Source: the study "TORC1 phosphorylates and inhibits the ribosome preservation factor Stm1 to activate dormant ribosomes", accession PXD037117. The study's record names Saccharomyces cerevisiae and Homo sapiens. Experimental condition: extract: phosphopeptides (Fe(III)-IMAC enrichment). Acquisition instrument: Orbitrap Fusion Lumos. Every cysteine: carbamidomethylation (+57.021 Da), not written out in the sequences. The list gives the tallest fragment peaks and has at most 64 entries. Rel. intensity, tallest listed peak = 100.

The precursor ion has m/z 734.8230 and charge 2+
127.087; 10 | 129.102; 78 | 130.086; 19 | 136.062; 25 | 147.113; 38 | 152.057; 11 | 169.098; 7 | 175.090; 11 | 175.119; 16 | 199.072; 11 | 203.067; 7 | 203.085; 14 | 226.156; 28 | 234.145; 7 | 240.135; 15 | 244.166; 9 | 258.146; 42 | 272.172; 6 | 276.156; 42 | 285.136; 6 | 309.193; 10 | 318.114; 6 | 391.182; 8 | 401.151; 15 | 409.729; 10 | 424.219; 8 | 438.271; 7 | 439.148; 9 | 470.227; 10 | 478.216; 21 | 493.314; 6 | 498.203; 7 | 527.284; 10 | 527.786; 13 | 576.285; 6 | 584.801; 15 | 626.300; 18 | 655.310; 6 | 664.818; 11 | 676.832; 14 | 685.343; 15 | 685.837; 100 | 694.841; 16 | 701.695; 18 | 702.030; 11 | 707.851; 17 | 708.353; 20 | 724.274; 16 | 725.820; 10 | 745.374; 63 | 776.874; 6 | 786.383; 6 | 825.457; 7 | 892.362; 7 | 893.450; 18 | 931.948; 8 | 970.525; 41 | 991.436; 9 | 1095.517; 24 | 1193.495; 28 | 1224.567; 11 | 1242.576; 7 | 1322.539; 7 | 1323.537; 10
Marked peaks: 147.113 = y1; 276.156 = y2; 391.182 = y3; 478.216 = y4; 745.374 = y7; 970.525 = y9; 203.085 = b2; 318.114 = b3; 724.274 = b6; 892.362 = b8; 991.436 = b9; 1193.495 = b11; 1322.539 = b12; 129.102 = y1-H2O; 130.086 = y1-NH3; 258.146 = y2-H2O; 527.284 = y10-H3PO4(2+); 584.801 = y11-H3PO4(2+); 401.151 = b4-H3PO4; 498.203 = b5-H3PO4; 626.300 = b6-H3PO4; 893.450 = b9-H3PO4; 1095.517 = b11-H3PO4; 1224.567 = b12-H3PO4; 175.090 = a2; 685.837 = precursor-H3PO4(2+); 725.820 = precursor-H2O(2+); 169.098 = int. PA; 203.067 = int. SD; 226.156 = int. PK; 470.227 = int. PAVSD; 493.314 = int. PKPAV; 527.786 = y10-H3PO4(2+) isotope; 1323.537 = b12 isotope
Candidate peptides:
1) AMDT[+79.9663]PKPAVSDEK (prob. 0.99)
Calculated monoisotopic mass: 1467.6317 Da | Mass error: -0.1 ppm | Bond coverage: 9 of 12 | Measured neutral mass: 1467.631 Da